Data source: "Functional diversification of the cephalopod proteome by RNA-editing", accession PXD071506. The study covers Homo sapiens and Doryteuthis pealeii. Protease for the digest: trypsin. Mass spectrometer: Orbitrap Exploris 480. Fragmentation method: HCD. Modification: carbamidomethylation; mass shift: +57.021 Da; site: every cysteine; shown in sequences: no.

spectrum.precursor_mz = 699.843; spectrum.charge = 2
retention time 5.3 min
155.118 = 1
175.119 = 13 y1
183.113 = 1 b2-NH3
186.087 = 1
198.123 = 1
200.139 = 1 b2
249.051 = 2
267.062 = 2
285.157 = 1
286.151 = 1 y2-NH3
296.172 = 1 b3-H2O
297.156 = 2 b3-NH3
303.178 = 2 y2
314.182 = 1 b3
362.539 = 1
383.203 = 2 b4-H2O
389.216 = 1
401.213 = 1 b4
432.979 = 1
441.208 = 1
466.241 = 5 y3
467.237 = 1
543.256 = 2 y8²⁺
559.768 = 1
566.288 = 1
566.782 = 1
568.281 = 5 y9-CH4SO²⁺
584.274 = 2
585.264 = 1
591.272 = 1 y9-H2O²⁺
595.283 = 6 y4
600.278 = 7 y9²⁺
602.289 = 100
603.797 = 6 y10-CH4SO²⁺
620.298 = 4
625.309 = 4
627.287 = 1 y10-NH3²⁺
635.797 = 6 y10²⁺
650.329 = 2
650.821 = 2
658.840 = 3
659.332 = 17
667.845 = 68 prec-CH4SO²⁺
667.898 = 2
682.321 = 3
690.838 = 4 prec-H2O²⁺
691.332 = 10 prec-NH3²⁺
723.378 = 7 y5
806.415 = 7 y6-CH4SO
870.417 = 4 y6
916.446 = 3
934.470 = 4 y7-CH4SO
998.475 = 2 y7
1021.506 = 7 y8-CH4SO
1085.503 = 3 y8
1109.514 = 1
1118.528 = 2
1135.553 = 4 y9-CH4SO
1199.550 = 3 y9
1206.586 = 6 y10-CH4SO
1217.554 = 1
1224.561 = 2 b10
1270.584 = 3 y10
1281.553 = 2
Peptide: KANSQM(ox)KEYQR
Confidence: very high, 99%
Formula: C57H95N19O20S; Theoretical neutral mass: 1397.6721 Da; Intensity explained: 54%; Cleavages seen: 10 of 10; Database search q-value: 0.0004; From protein: Non-muscle myosin II heavy chain (Q8SWQ7); Location: 1650-1660